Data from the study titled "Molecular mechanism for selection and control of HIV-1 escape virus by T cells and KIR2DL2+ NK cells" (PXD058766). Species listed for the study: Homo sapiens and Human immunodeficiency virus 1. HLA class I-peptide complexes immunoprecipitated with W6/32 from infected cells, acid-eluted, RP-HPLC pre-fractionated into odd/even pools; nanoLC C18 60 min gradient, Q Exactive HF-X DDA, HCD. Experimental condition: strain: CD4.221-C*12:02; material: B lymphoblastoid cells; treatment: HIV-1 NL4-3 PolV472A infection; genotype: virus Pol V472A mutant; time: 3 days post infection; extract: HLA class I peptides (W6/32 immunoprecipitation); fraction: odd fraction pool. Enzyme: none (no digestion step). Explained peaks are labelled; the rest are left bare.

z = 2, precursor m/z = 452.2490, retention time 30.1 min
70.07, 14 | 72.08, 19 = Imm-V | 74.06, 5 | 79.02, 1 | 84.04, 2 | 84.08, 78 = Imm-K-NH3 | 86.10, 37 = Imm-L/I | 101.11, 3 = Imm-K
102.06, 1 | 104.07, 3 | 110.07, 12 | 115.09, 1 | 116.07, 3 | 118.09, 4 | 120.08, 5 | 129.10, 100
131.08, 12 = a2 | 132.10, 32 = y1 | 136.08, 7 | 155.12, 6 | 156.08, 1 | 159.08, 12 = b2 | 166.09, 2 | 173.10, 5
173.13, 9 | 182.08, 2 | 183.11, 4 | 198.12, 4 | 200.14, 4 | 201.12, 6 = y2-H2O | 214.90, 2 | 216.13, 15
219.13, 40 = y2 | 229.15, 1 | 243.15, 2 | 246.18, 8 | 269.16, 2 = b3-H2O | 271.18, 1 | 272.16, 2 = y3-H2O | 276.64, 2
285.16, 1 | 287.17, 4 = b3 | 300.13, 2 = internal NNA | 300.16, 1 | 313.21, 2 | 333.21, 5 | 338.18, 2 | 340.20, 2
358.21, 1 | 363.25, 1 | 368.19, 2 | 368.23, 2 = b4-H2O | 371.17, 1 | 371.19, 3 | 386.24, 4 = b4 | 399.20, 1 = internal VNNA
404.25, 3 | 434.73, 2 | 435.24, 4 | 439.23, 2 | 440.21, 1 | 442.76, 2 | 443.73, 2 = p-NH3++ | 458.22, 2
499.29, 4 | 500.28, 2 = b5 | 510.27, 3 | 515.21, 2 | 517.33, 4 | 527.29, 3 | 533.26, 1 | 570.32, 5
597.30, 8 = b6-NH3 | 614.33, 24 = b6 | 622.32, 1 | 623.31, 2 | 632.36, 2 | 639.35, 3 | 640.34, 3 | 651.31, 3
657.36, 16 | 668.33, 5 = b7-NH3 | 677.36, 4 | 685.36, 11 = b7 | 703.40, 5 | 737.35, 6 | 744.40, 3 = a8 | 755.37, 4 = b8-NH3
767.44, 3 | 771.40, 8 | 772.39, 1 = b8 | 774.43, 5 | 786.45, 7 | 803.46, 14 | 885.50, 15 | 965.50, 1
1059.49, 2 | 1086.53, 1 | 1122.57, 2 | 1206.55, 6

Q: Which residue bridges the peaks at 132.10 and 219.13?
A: Gap 87.03: serine (S), residue mass 87.03.

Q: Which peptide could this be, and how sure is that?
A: SAKVNNASL - 99%
Likely co-fragmented peptide: KAADIASKV/2 at m/z 451.77, with 118.09: y1; 200.14: b2; 246.18: y2; 271.18: b3; 333.21: y3; 404.25: y4; 499.29: b5; 517.33: y5; 570.32: b6; 632.36: y6; 657.36: b7; 703.40: y7; 774.43: y8